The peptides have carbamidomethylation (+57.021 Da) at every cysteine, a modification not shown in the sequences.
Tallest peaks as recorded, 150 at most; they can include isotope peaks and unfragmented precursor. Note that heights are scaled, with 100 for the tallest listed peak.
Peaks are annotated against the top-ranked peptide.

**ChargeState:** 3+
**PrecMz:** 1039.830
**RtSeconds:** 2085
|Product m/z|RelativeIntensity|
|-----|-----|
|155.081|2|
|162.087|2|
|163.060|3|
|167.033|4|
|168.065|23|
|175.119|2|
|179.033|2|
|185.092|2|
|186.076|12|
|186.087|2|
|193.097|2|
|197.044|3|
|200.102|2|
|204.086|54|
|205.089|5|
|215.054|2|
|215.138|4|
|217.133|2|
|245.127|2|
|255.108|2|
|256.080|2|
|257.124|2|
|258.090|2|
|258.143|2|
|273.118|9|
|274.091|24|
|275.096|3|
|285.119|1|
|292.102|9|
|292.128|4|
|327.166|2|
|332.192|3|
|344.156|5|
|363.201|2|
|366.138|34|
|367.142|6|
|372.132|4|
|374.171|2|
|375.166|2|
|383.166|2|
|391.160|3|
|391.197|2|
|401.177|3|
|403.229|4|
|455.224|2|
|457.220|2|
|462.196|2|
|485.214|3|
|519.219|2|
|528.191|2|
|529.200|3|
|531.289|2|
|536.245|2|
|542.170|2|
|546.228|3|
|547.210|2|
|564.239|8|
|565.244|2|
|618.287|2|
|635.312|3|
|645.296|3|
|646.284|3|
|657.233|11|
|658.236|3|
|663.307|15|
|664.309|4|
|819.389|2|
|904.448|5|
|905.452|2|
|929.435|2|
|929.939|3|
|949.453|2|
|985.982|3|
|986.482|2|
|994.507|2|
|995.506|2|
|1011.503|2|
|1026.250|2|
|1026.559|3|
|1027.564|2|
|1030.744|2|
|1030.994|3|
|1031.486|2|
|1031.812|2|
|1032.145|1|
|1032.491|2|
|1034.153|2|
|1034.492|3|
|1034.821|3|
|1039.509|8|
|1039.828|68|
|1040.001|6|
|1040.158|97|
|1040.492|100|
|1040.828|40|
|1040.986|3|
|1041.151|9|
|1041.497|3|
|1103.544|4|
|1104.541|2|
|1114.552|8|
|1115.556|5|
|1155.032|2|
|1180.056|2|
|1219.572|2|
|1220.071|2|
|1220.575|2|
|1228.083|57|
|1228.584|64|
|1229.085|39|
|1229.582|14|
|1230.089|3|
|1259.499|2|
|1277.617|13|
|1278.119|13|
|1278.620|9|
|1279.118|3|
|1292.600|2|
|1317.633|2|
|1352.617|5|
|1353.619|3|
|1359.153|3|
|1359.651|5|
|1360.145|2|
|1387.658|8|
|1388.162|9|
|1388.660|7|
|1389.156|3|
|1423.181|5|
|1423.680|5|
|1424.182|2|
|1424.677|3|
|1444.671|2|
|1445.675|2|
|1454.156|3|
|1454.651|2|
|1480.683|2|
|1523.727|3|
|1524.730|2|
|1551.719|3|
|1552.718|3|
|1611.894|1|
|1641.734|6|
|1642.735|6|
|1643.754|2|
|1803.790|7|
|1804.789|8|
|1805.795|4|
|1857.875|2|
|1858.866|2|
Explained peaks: 332.192 y3 +GQK; 403.229 y4 +A; 531.289 y5 +Q; 904.448 y8 +PFE; 1103.544 y11 +AGA; 1444.671 y14 +PED; 1857.875 y18; 929.435 y18^2+; 985.982 y19^2+ +L; 1228.083 y23^2+; 1277.617 y24^2+ +V; 1359.153 y25^2+ +Y; 1387.658 y26^2+ +G; 1423.181 y27^2+ +A; 273.118 b3 +SGQ; 344.156 b4 +A; 401.177 b5 +G; 564.239 b6 +Y; 663.307 b7 +V; 1317.633 b13; 258.143 y2-17; 1219.572 y23-17^2+; 255.108 b3-18; 383.166 b5-18; 546.228 b6-18; 547.210 b6-17; 645.296 b7-18; 646.284 b7-17; 245.127 a3; 536.245 a6; 635.312 a7; 1034.153 precursor-17^3+; 1039.828 precursor^3+; 200.102 internal AGA; 257.124 internal GQA; 292.128 internal AGY; 372.132 internal PCN; 374.171 internal PFE; 391.197 internal AGYV; 485.214 internal PCNI; 565.244 b6 isotope; 664.309 b7 isotope; 905.452 y8 isotope; 929.939 y18^2+ isotope; 986.482 y19^2+ isotope; 1034.492 precursor-17^3+ isotope; 1034.821 precursor-17^3+ 2nd isotope; 1040.158 precursor^3+ isotope; 1040.492 precursor^3+ 2nd isotope; 1040.828 precursor^3+ 3rd isotope; 1104.541 y11 isotope; 1220.071 y23-17^2+ isotope; 1220.575 y23-17^2+ 2nd isotope; 1228.584 y23^2+ isotope; 1229.085 y23^2+ 2nd isotope; 1229.582 y23^2+ 3rd isotope; 1278.119 y24^2+ isotope; 1278.620 y24^2+ 2nd isotope; 1279.118 y24^2+ 3rd isotope; 1359.651 y25^2+ isotope; 1360.145 y25^2+ 2nd isotope; 1388.162 y26^2+ isotope; 1388.660 y26^2+ 2nd isotope; 1389.156 y26^2+ 3rd isotope; 1423.680 y27^2+ isotope; 1424.182 y27^2+ 2nd isotope; 1424.677 y27^2+ 3rd isotope; 1445.675 y14 isotope; 1858.866 y18 isotope
Proposed peptides: {"SGQAGYVPCNILGEARPEDAGAPFEQAGQK": 0.99}
Mods: only the fixed ones
Molecular formula: C133H205N39O46S
Calculated mass: 3116.4622 Da
Backbone bonds with an ion: 14 of 29
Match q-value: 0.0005
Neutral mass: 3116.468 Da

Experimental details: The proteins were cleaved with trypsin. Frag. method: HCD.